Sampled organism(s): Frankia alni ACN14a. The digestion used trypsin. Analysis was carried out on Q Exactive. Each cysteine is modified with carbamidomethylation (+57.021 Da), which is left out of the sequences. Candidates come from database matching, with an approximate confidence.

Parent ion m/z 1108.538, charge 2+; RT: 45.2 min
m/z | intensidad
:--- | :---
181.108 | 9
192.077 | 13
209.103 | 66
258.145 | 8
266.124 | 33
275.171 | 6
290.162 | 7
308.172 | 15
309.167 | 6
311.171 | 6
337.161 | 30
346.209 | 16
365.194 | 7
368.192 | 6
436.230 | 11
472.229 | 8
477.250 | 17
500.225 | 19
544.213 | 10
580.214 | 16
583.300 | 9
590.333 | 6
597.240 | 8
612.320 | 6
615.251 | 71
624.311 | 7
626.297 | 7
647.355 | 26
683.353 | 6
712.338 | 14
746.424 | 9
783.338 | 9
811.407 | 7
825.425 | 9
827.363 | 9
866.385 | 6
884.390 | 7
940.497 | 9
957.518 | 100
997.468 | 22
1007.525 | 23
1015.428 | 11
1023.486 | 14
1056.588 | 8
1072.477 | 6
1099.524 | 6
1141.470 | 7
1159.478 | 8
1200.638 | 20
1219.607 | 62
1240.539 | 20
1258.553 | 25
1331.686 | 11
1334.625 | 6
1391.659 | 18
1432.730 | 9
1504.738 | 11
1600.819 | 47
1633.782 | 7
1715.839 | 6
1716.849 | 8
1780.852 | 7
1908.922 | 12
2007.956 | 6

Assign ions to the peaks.
624.311 is y6 | 1007.525 is y11 | 1219.607 is y13 +PD | 1334.625 is y14 +D | 1391.659 is y15 +G | 1504.738 is y16 +L | 1633.782 is y17 +E | 1780.852 is y18 +F | 1908.922 is y20 +GA | 1023.486 is y21++ +H | 308.172 is b3 +AVH | 365.194 is b4 +G | 436.230 is b5 +A | 583.300 is b6 +F | 712.338 is b7 +E | 825.425 is b8 +L | 997.468 is b10 +GD | 290.162 is b3-H2O

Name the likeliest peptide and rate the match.
  AVHGAFELGDPDGGAVVYAGTGR: 99%
Probably mixed in: AHGAYDPATMGSVPNVGLMAQK (2+), giving 209.103 is b2 | 266.124 is b3 | 275.171 is y2 | 337.161 is b4 | 346.209 is y3 | 477.250 is y4 | 500.225 is b5 | 590.333 is y5 | 615.251 is b6 | 647.355 is y6 | 746.424 is y7 | 783.338 is b8 | 884.390 is b9 | 957.518 is y9 | 1015.428 is b10 | 1056.588 is y10 | 1159.478 is b12 | 1200.638 is y12 | 1258.553 is b13 | 1331.686 is y13 | 1432.730 is y14 | 1600.819 is y16 | 1715.839 is y17